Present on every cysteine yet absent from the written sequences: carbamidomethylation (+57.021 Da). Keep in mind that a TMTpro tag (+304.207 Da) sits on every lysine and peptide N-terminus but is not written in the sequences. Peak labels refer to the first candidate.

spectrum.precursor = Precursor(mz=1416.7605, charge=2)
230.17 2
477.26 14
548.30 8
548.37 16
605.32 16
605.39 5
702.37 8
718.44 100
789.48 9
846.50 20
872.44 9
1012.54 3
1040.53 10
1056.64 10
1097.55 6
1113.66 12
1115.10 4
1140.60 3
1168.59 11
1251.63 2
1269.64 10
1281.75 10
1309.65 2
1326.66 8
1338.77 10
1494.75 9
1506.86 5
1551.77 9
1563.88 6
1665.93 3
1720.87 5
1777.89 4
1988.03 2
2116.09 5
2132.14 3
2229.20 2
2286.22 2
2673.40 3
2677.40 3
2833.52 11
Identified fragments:
477.26 b2+
548.30 b3+
548.37 y2+
605.32 b4+
605.39 y3+
702.37 b5+
718.44 y4+
789.48 y5+
846.50 y6+
872.44 b7+
1012.54 a9+
1040.53 b9+
1056.64 y8+
1097.55 b10+
1113.66 y9+
1140.60 a11+
1168.59 b11+
1251.63 b12-H2O+
1269.64 b12+
1281.75 y11+
1326.66 b13+
1338.77 y12+
1494.75 b15+
1506.86 y14+
1551.77 b16+
1563.88 y15+
What it could be:
* GDAGPP[Oxidation]GPAGATGPAGPAGPIGAP[Oxidation]GPK [likely]
Precursor neutral mass: 2831.506 Da

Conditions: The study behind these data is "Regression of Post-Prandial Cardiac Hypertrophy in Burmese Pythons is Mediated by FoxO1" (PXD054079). The sample under study is from Python bivittatus. Experimental condition: material: heart ventricle tissue; mixed: pooled feeding timepoints (TMT multiplex). The protein sample was treated with trypsin for digestion. The peptides were measured on Q Exactive HF-X. Multiply charged fragments may be listed at their singly charged m/z, since the data were charge-deconvoluted.